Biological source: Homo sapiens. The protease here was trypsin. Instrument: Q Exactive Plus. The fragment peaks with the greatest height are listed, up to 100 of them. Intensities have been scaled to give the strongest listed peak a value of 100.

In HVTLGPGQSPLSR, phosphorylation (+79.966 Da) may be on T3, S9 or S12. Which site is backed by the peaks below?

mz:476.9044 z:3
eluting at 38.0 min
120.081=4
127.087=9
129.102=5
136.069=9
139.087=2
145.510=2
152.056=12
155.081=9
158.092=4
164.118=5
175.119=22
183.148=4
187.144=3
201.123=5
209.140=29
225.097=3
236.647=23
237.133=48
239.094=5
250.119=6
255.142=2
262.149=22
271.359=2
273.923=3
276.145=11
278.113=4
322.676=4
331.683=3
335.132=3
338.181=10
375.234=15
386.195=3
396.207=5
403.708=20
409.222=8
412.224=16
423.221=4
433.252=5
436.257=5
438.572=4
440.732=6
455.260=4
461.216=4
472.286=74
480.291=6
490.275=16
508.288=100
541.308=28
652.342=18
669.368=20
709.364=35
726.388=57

The assignment to S9 agrees with y4²⁺ at 236.647, y2 at 262.149 and y4 at 472.286, while the assignment to S12 does not. Modification at S9 explains b3 at 338.181, y8²⁺ at 461.216 and b5 at 508.288; modification at T3 does not. The site is S9, and the peptide is written HVTLGPGQS[+79.9663]PLSR.

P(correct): 99%
Ions assigned: 508.288 b5; 472.286 y4; 726.388 y7-H3PO4; 237.133 b2; 209.140 a2; 541.308 y5-H3PO4; 236.647 y4²⁺; 262.149 y2; 175.119 y1; 669.368 y6-H3PO4; 490.275 b5-H2O; 412.224 y8-H3PO4²⁺; 375.234 y3; 338.181 b3; 127.087 int GP-CO; 155.081 int GP; 480.291 a5; 440.732 y9-H3PO4²⁺; 201.123 int VT; 433.252 b4-H2O; 461.216 y8²⁺; 322.676 b7-H2O²⁺; 455.260 y4-NH3; 158.092 y1-NH3; 331.683 b7²⁺